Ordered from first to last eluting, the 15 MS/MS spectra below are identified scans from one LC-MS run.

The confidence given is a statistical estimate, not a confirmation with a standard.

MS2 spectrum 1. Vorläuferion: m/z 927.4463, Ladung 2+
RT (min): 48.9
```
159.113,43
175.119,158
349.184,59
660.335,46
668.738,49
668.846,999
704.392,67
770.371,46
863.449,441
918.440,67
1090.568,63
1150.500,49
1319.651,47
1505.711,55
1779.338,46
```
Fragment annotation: y11(2+) at 668.846, y1 at 175.119, y6 at 704.392, precursor-H2O(2+) at 918.440, y3 at 349.184, b13 at 1505.711, b10 at 1150.500, y11-NH3 at 1319.651, y11-NH3(2+) at 660.335, a2 at 159.113
Best match: SVESDPTYRDIIESSR
P(correct): 90%
Competing matches: nothing close
PTMs: none; Matched intensity: 71%; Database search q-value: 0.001

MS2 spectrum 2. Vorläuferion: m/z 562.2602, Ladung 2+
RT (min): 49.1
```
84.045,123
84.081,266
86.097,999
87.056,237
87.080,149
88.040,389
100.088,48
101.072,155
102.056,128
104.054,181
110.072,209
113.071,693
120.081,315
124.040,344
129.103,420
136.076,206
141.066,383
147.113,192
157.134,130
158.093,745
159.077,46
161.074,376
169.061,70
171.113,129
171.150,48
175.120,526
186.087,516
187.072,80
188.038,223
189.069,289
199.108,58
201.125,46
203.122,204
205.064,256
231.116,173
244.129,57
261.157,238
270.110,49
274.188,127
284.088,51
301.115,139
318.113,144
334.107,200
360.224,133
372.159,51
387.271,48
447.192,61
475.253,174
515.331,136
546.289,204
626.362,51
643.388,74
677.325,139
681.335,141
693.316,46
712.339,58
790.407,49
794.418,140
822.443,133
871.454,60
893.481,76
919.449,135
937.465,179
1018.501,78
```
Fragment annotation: imm L/I at 86.097, y1-H2O at 129.103, imm D at 88.040, b2-CH4SO at 141.066, imm K-NH3 at 84.081, b2 at 205.064, y2 at 261.157, imm N at 87.056, y5 at 546.289, b3 at 334.107, y1 at 147.113, imm M at 104.054, y4 at 475.253, internal MAD at 318.113, y6 at 677.325, y8 at 919.449, y3 at 360.224, imm E at 102.056, imm E-H2O at 84.045, b4 at 447.192, y2-NH3 at 244.129, b3-CH4SO at 270.110, y7 at 790.407
Best match: GM(ox)ELMADVNK
P(correct): 99%
Competing matches: nothing close
PTMs: oxidation on M2; Matched intensity: 41%; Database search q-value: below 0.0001

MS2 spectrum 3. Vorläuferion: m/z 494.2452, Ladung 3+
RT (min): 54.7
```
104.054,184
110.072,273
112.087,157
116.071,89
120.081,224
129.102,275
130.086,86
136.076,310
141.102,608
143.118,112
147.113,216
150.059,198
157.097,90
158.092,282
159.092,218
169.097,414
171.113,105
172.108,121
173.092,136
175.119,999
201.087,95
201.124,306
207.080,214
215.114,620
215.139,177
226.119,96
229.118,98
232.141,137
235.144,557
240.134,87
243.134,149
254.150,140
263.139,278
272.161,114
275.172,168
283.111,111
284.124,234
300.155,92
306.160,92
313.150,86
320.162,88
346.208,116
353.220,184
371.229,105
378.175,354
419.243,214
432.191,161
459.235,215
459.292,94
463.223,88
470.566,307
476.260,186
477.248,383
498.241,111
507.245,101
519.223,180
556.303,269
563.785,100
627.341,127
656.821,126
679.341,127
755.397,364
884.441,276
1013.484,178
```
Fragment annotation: y1 at 175.119, a2 at 141.102, b2 at 169.097, y7 at 755.397, y13(3+) at 470.566, y1-NH3 at 158.092, y8 at 884.441, imm H at 110.072, y4 at 556.303, internal PAD at 284.124, y3 at 419.243, imm M at 104.054, y9 at 1013.484, imm R-NH3 at 112.087, y5 at 627.341, y12(2+) at 656.821, y9-H2O(2+) at 498.241, y9(2+) at 507.245, y10(2+) at 563.785, internal ADL at 300.155, y2 at 306.160, b3 at 240.134
Best match: APADLEEGAAHLMR
P(correct): 99%
Competing matches: nothing close
PTMs: none; Matched intensity: 42%; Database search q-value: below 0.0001

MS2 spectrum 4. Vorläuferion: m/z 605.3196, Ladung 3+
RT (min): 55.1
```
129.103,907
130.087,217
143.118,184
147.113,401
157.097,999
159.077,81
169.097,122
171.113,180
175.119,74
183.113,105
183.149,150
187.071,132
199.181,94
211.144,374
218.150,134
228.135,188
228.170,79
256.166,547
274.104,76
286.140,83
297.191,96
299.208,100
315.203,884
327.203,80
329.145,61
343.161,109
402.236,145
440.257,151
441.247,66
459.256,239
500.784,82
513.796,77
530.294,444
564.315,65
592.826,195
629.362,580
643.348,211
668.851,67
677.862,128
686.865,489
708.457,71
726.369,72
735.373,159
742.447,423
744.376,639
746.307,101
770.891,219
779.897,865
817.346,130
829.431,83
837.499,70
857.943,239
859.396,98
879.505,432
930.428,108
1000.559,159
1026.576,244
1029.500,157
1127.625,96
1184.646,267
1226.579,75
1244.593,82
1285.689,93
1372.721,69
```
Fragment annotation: b2 at 157.097, a2 at 129.103, y3 at 315.203, y16(2+) at 779.897, y15(2+) at 744.376, y7 at 629.362, b3 at 256.166, y14(2+) at 686.865, y6 at 530.294, y9 at 879.505, y8 at 742.447, y1 at 147.113, y12 at 1184.646, y10 at 1026.576, y5 at 459.256, y18(2+) at 857.943, y16-H2O(2+) at 770.891, y1-NH3 at 130.087, y13(2+) at 643.348, y12(2+) at 592.826, internal GVA at 228.135, internal VA-CO at 143.118, internal VA at 171.113, y15-H2O(2+) at 735.373, y9(2+) at 440.257, y4 at 402.236, y2 at 218.150, internal AD at 187.071, y14-H2O(2+) at 677.862, internal PA at 169.097, internal GVAD at 343.161, a4 at 299.208, y3-H2O at 297.191, y11 at 1127.625, y13 at 1285.689, y17(2+) at 829.431, internal VAD at 286.140, internal TG at 159.077, b4 at 327.203, a3 at 228.170, y10(2+) at 513.796, internal ADS at 274.104, y14 at 1372.721, y5-H2O at 441.247, y11(2+) at 564.315
Best match: VGVADSTGTFHIVAGSPAK
P(correct): 99%
Competing matches: nothing close
PTMs: none; Matched intensity: 85%; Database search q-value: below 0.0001

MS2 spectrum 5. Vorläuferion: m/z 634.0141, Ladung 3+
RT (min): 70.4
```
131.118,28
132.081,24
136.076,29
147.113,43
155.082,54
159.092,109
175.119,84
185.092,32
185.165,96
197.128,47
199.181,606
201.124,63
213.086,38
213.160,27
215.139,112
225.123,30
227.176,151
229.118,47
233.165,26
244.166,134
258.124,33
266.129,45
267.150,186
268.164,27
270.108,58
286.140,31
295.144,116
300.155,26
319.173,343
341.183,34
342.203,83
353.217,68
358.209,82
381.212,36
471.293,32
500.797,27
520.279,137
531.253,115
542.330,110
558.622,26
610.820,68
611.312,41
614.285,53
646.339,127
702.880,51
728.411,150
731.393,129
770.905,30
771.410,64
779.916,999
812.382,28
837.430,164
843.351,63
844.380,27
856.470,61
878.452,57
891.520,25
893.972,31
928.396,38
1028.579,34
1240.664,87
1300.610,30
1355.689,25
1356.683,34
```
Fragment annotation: y14(2+) at 779.916, a2 at 199.181, y3 at 319.173, y15(2+) at 837.430, b2 at 227.176, y14(3+) at 520.279, y13(2+) at 731.393, y11(2+) at 646.339, y5 at 531.253, imm W at 159.092, y1 at 175.119, b3 at 342.203, y10(2+) at 610.820, y14-NH3(2+) at 771.410, internal ID-CO at 201.124, internal DPG at 270.108, y8 at 878.452, internal PG at 155.082, y12(2+) at 702.880, internal ID at 229.118, y5(2+) at 266.129, internal DP at 213.086, internal AW at 258.124, internal DP-CO at 185.092, y16(2+) at 893.972, y14-H2O(2+) at 770.905, internal PGL at 268.164, y15(3+) at 558.622
Best match: LIDPGLAWRPLHPDGSR
P(correct): 99%
Competing matches: nothing close
PTMs: none; Matched intensity: 65%; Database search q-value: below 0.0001

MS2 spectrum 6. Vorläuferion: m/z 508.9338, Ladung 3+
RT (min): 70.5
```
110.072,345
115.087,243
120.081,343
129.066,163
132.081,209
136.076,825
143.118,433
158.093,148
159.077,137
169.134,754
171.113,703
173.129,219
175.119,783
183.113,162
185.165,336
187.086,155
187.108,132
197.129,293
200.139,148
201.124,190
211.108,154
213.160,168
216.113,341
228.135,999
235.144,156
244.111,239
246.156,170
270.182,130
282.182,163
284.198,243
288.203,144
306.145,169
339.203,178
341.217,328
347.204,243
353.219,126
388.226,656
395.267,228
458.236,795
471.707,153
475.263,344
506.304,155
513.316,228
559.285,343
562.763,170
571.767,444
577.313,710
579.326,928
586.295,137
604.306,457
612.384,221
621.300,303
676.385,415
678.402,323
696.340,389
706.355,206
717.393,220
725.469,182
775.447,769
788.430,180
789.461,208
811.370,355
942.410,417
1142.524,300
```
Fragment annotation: y4 at 458.236, y1 at 175.119, b2 at 171.113, y10(2+) at 571.767, a2 at 143.118, y8 at 942.410, y6 at 696.340, y7 at 811.370, imm H at 110.072, y5 at 559.285, y11(2+) at 621.300, y10 at 1142.524, b3 at 284.198, y13(2+) at 706.355, y10-H2O(2+) at 562.763, y8(2+) at 471.707, y1-NH3 at 158.093, internal GIV at 270.182
Best match: IGIVSLMDHTPGER
P(correct): 99%
Competing matches: nothing close
PTMs: none; Matched intensity: 32%; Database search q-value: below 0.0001

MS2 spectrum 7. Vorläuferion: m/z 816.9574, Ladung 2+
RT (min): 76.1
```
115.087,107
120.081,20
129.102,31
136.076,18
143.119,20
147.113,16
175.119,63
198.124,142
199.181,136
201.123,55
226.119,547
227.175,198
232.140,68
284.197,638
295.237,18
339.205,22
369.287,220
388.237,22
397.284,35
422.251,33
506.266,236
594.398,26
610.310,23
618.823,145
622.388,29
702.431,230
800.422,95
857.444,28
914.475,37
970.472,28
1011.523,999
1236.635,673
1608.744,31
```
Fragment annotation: y11 at 1011.523, y13 at 1236.635, b3 at 284.197, internal PQ at 226.119, y11(2+) at 506.266, b7-NH3 at 702.431, a4 at 369.287, b2 at 227.175, y13(2+) at 618.823, internal PQ-CO at 198.124, a2 at 199.181, y8 at 800.422, y1 at 175.119, y10 at 914.475, b4 at 397.284, b6 at 622.388, y9 at 857.444, a6 at 594.398, y13-NH3(2+) at 610.310, internal LPQ at 339.205, y4 at 388.237
Best match: LLGLPQPGGPSVEAAAR
P(correct): 99%
Competing matches: nothing close
PTMs: none; Matched intensity: 91%; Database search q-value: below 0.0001

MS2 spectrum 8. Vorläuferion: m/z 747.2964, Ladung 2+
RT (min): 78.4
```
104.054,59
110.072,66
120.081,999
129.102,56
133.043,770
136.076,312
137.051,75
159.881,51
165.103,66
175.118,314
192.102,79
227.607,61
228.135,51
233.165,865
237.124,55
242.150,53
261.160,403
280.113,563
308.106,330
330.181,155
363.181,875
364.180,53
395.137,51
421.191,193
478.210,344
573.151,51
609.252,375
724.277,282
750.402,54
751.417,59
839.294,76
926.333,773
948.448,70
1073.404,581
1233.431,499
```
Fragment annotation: imm F at 120.081, y3 at 363.181, a2 at 233.165, y8 at 926.333, imm C(cam) at 133.043, y9 at 1073.404, internal FC(cam)-CO at 280.113, y10 at 1233.431, b2 at 261.160, y5 at 609.252, y4 at 478.210, internal FC(cam) at 308.106, y1 at 175.118, y6 at 724.277, b3 at 421.191, y7 at 839.294, imm M at 104.054, internal C(cam)FS at 395.137
Best match: LFC(cam)FSDDMDGMR
P(correct): 99%
Competing matches: nothing close
PTMs: carbamidomethylation on C3; Matched intensity: 86%; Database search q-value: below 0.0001

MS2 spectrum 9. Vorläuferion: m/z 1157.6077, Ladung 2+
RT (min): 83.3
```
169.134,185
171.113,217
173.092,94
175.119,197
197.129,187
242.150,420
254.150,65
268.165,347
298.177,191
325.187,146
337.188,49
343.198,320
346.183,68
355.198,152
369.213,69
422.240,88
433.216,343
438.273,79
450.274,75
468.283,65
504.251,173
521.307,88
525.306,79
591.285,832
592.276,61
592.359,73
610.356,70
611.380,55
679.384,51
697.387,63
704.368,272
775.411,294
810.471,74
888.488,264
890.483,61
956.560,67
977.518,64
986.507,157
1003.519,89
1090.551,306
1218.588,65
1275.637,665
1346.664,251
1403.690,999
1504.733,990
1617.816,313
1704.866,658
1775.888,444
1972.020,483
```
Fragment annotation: y15 at 1403.690, y16 at 1504.733, y6 at 591.285, y13 at 1275.637, y18 at 1704.866, y21 at 1972.020, y19 at 1775.888, b3 at 242.150, internal PVA at 268.165, y4 at 433.216, b4 at 343.198, y17 at 1617.816, y11 at 1090.551, y8 at 775.411, y7 at 704.368, y9 at 888.488, y14 at 1346.664, b2 at 171.113, y1 at 175.119, internal TPV at 298.177, internal PV at 197.129, internal PV-CO at 169.134, y5 at 504.251, y21(2+) at 986.507, internal PVAS at 355.198, b4-H2O at 325.187, internal AT at 173.092, y10 at 1003.519, b6-H2O at 521.307, b5-H2O at 422.240, b9 at 810.471, b7 at 610.356, internal ATPV at 369.213, y3 at 346.183, internal PVASL at 468.283, b8 at 697.387, b8-H2O at 679.384
Best match: GLATPVASLTGAGQSDLAISASGNR
P(correct): 99%
Competing matches: nothing close
PTMs: none; Matched intensity: 93%; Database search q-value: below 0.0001

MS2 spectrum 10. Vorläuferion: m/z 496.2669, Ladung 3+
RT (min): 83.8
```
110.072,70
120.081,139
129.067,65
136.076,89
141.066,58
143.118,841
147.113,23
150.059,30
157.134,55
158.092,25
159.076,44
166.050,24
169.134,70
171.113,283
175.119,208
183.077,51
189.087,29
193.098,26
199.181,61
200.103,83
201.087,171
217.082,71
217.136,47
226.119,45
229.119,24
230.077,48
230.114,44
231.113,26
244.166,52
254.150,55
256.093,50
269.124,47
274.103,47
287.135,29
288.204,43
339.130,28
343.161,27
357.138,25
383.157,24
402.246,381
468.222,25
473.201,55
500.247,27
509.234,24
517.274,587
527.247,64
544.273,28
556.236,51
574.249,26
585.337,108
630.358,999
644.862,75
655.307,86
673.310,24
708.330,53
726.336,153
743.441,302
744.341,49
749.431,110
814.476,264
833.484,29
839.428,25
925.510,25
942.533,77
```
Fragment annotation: y5 at 630.358, a2 at 143.118, y4 at 517.274, y3 at 402.246, y6 at 743.441, b2 at 171.113, y7 at 814.476, y1 at 175.119, b8-H2O at 726.336, b7-H2O at 655.307, internal QA at 200.103, y8 at 942.533, internal TD at 217.082, b6-H2O at 527.247, internal GT-H2O at 141.066, b3-H2O at 254.150, a3 at 244.166, internal TDG-H2O at 256.093, internal DN at 230.077, internal GTQ-H2O at 269.124, internal TDG at 274.103, internal GT at 159.076, internal TQ at 230.114, y2 at 288.204, internal GTQ at 287.135, internal TD-CO at 189.087, y4-NH3 at 500.247, internal IDN at 343.161, y8-NH3 at 925.510, y1-NH3 at 158.092, b9-H2O at 839.428, internal ID at 229.119, b7 at 673.310
Best match: GLTDGTQAIIDNLR
P(correct): 99%
Competing matches: nothing close
PTMs: none; Matched intensity: 75%; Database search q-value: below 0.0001

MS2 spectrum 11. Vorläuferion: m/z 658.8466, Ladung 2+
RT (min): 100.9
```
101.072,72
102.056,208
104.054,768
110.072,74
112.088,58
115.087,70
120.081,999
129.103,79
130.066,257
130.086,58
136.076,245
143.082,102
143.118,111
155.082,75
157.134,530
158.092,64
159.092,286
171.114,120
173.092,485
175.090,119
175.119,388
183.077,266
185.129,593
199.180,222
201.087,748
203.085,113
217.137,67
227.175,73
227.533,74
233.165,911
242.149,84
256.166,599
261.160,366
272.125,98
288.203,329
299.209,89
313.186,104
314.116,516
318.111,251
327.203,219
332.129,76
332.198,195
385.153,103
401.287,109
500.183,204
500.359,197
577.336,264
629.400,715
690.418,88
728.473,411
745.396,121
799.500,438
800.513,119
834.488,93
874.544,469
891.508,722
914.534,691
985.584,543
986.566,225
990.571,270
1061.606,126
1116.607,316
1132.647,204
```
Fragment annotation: imm M at 104.054, b2 at 201.087, y5 at 629.400, y8 at 914.534, y9 at 985.584, b3-H2O at 314.116, a2 at 173.092, y7 at 799.500, y6 at 728.473, y1 at 175.119, y2 at 288.203, y10 at 1116.607, b2-H2O at 183.077, internal MAD at 318.111, internal LL-CO at 199.180, a1 at 102.056, b5-H2O at 500.183, y4 at 500.359, internal AV at 171.114, internal AM-CO at 175.090, internal AM at 203.085, internal AV-CO at 143.118, y3 at 401.287, b4-H2O at 385.153, b3 at 332.129, internal LL at 227.175, y1-NH3 at 158.092, imm R-NH3 at 112.088
Best match: EAMADAVEVLLR
P(correct): 99%
Competing matches: nothing close
PTMs: none; Matched intensity: 49%; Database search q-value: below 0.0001
Probably co-isolated: ALAAVGFNITAIR (2+), giving b2 at 185.129, b3 at 256.166, b4 at 327.203, y7 at 834.488, y8 at 891.508, y9 at 990.571, y10 at 1061.606, y11 at 1132.647

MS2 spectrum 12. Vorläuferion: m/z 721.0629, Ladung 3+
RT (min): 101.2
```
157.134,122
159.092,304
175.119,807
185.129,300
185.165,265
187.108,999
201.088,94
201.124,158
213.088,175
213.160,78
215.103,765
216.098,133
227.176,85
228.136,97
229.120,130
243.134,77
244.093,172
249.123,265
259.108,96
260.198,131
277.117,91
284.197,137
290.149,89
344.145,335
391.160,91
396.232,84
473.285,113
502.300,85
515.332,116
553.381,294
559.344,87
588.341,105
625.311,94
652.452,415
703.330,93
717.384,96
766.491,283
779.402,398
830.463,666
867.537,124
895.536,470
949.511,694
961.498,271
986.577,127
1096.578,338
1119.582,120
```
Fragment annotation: y8 at 830.463, b8 at 895.536, b6 at 652.452, b5 at 553.381, b7 at 766.491, y9 at 961.498, internal LAV at 284.197, y2 at 260.198, a8 at 867.537, y11 at 1119.582, y12-NH3(2+) at 625.311, internal NEF at 391.160, y5 at 559.344
Best match: RLAVLVNEFGTMGVDGEILK
P(correct): 90%
Competing matches: nothing close
PTMs: none; Matched intensity: 29%; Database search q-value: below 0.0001

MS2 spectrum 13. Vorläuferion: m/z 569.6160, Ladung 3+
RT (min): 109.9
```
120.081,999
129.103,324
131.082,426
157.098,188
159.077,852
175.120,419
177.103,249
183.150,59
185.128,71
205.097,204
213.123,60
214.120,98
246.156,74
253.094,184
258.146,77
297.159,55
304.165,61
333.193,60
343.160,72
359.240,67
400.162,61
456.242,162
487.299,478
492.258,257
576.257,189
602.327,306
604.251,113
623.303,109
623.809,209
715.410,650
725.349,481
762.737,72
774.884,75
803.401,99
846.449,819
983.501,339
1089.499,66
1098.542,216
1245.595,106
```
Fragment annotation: imm F at 120.081, b2 at 159.077, y7 at 846.449, y6 at 715.410, y12(2+) at 725.349, y4 at 487.299, a2 at 131.082, y1 at 175.120, y8 at 983.501, internal GV-CO at 129.103, y5 at 602.327, y8(2+) at 492.258, internal GF-CO at 177.103, y9 at 1098.542, internal GF at 205.097, internal GV at 157.098, internal DH at 253.094, y10(2+) at 623.303, y10 at 1245.595, y14(2+) at 803.401, internal GVG at 214.120, b3 at 258.146, y13(2+) at 774.884, y2 at 246.156, internal LA at 185.128, y3 at 359.240, internal VGF at 304.165, internal FDH at 400.162, b4-H2O at 297.159
Best match: TGVGFFDHMLDQLAR
P(correct): 99%
Competing matches: nothing close
PTMs: none; Matched intensity: 89%; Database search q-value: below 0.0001

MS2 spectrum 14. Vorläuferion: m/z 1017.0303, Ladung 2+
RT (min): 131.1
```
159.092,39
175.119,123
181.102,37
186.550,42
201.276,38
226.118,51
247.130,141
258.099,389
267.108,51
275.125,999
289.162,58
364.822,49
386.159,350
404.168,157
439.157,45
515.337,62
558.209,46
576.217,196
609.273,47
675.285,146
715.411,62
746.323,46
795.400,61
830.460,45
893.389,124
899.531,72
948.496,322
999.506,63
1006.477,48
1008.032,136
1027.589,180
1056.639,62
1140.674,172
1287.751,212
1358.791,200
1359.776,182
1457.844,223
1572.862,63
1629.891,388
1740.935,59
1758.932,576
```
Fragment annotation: b2 at 275.125, y16 at 1758.932, y15 at 1629.891, b3-H2O at 386.159, y17(2+) at 948.496, y13 at 1457.844, y11 at 1287.751, y12 at 1358.791, b5 at 576.217, y9 at 1027.589, y10 at 1140.674, b3 at 404.168, b6 at 675.285, a2 at 247.130, precursor-H2O(2+) at 1008.032, b8 at 893.389, y1 at 175.119, y8 at 899.531, y14 at 1572.862, y6 at 715.411, y16-H2O at 1740.935, y2 at 289.162, internal HE at 267.108, b9 at 1006.477, b7 at 746.323, b5-H2O at 558.209, internal HEGD at 439.157
Best match: HHEGDVAFIQALAELLNR
P(correct): 99%
Competing matches: nothing close
PTMs: none; Matched intensity: 82%; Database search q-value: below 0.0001

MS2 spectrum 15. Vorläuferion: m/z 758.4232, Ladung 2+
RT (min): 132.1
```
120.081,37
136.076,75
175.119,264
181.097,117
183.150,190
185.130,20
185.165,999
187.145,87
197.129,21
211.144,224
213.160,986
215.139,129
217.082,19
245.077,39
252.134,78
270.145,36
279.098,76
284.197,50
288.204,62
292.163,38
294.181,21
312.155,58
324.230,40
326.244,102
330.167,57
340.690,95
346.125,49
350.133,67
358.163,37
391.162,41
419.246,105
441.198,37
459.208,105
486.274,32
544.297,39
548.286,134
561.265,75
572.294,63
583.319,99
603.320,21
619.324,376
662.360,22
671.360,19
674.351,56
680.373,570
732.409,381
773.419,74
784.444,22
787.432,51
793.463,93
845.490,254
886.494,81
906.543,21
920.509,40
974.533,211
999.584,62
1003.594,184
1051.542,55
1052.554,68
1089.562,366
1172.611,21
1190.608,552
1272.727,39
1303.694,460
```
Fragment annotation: a2 at 185.165, b2 at 213.160, y10 at 1190.608, y11 at 1303.694, y6 at 732.409, y5 at 619.324, y9 at 1089.562, y1 at 175.119, y7 at 845.490, y8 at 974.533, y4 at 548.286, internal LT at 215.139, internal LTDE at 459.208, y3 at 419.246, b3 at 326.244, internal LT-CO at 187.145, y2 at 288.204, internal LTD-H2O at 312.155, internal LTD at 330.167, internal TDE at 346.125, internal DE at 245.077, internal DEL at 358.163, b7 at 784.444, y10-H2O at 1172.611, internal LT-H2O at 197.129, internal IA at 185.130, internal TD at 217.082, b6 at 671.360
Best match: LVLTDELIAEMLR
P(correct): 99%
Competing matches: nothing close
PTMs: none; Matched intensity: 67%; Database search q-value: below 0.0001

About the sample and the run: Sample: Paracoccus denitrificans PD1222. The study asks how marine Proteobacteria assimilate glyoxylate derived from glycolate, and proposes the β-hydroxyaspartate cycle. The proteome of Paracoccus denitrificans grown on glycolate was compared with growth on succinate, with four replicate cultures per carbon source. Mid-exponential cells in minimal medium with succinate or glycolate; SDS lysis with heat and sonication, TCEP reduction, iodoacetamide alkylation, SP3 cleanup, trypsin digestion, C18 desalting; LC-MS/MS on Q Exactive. Sample conditions: strain: PD1222; material: cells; time: mid-exponential phase; extract: SDS lysate, tryptic peptides (SP3). Enzyme used for proteolysis: trypsin. Data were collected on Q Exactive.